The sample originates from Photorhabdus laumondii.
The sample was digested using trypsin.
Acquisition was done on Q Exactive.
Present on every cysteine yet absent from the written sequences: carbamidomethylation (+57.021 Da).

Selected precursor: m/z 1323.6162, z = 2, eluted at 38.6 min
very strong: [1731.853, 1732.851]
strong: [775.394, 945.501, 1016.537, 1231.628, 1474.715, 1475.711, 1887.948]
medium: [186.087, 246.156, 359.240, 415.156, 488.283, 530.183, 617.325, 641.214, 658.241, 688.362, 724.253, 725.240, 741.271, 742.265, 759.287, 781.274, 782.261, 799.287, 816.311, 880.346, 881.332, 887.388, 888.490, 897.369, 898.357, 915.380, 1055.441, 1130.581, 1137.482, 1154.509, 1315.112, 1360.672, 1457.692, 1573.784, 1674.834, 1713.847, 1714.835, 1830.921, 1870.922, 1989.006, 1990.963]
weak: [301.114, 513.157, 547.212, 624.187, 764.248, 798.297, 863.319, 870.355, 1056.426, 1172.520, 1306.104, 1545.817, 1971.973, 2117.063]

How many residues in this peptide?
Peptide length = 26 residues.

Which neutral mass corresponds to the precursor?
2645.218 Da, obtained as 2 × (m/z − 1.00728).

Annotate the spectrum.
246.156: y2; 359.240: y3; 488.283: y4; 617.325: y5; 688.362: y6; 775.394: y7; 945.501: y9; 1016.537: y10; 1130.581: y11; 1231.628: y12; 1360.672: y13; 1474.715: y14; 1573.784: y15; 1674.834: y16; 1731.853: y17; 1830.921: y18; 1887.948: y19; 1989.006: y20; 2117.063: y21; 186.087: b2; 301.114: b3; 415.156: b4; 530.183: b5; 658.241: b6; 759.287: b7; 816.311: b8; 915.380: b9; 1172.520: b12; 1457.692: y14-NH3; 1713.847: y17-H2O; 1714.835: y17-NH3; 1870.922: y19-NH3; 1971.973: y20-NH3; 513.157: b5-NH3; 641.214: b6-NH3; 742.265: b7-NH3; 798.297: b8-H2O; 799.287: b8-NH3; 897.369: b9-H2O; 898.357: b9-NH3; 1055.441: b11-H2O; 1056.426: b11-NH3; 1154.509: b12-H2O; 887.388: a9; 1315.112: precursor-NH3++; 1475.711: y14 isotope; 1732.851: y17 isotope

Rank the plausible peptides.
NADNDQTGVGTVNETNAGLSAEELAR (99%)

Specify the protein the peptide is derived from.
Peptidoglycan-associated lipoprotein (pal, A0A6L9JI69), residues 27 to 52.